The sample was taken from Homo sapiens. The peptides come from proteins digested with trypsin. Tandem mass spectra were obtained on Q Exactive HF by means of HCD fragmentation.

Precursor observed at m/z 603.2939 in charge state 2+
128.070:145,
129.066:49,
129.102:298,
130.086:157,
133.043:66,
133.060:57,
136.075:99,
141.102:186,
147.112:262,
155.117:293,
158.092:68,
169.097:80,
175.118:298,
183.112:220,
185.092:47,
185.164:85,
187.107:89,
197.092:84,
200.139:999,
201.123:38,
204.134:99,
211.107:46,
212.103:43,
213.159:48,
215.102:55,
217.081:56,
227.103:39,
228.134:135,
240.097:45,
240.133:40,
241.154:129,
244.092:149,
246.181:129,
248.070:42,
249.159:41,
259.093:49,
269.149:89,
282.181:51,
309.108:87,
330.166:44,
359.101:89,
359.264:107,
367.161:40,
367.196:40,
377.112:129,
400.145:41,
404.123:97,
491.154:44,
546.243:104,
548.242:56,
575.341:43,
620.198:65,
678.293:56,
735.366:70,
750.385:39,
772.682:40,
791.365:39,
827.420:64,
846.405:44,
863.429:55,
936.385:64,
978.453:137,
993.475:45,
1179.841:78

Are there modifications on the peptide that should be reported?
Yes, the following: carbamidomethylation on C5.

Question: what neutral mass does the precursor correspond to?
1204.573 Da, the result of (m/z minus 1.00728) times 2.

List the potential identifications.
NIDQC(+57.02)SEIVK - 99%

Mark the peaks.
147.112 -> y1+, 246.181 -> y2+, 359.264 -> y3+, 575.341 -> y5+, 735.366 -> y6+, 863.429 -> y7+, 978.453 -> y8+, 228.134 -> b2+, 129.102 -> y1-H2O+, 130.086 -> y1-NH3+, 846.405 -> y7-NH3+, 211.107 -> b2-NH3+, 200.139 -> a2+, 330.166 -> int SEI, 359.101 -> int C(+57.02)SE-H2O, 377.112 -> int C(+57.02)SE, 404.123 -> int DQC(+57.02), 491.154 -> int DQC(+57.02)S, 133.043 -> immonium C(cam)

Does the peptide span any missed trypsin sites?
It has none.